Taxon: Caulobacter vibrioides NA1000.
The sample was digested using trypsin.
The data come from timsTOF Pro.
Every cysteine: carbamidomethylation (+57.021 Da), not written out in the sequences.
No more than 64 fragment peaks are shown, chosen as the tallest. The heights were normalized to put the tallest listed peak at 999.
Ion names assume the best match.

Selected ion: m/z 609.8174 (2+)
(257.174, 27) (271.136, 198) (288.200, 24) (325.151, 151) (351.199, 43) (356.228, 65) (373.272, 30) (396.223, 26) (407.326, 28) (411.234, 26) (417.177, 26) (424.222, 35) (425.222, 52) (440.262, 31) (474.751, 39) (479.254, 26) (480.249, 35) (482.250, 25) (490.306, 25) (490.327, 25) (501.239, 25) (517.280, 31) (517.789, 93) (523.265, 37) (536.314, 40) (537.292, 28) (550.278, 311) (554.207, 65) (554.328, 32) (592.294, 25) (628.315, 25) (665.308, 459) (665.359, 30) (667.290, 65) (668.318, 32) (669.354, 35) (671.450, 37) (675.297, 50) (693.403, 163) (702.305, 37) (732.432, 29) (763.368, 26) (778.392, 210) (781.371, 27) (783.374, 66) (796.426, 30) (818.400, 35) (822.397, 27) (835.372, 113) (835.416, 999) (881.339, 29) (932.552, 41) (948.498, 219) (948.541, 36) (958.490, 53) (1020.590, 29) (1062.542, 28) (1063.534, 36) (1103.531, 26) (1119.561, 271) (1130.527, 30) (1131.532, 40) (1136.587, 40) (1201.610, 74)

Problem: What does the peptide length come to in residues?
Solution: Residues: 11.

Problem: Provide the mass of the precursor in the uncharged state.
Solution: 1217.620 Da = 2 × (m/z − 1.00728).

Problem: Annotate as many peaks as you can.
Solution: {"y2 +LR": 288.200, "y4 +MM": 550.278, "y5 +D": 665.308, "y6 +L": 778.392, "y7 +G": 835.416, "y8 +L": 948.498, "y8++": 474.751, "y9 +N": 1062.542, "y10 +G": 1119.561, "b3 +VGN": 271.136, "b6 +LGL": 554.328, "b7 +D": 669.354, "y9-NH3++": 523.265, "b5-NH3": 424.222, "b6-H2O": 536.314, "b8-NH3": 783.374, "int GLDM": 417.177}

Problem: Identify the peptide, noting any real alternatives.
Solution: {"VGNLGLDMMLR": 0.99}

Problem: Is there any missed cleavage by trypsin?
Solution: It has none.

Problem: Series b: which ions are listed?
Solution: b3, b6 and b7.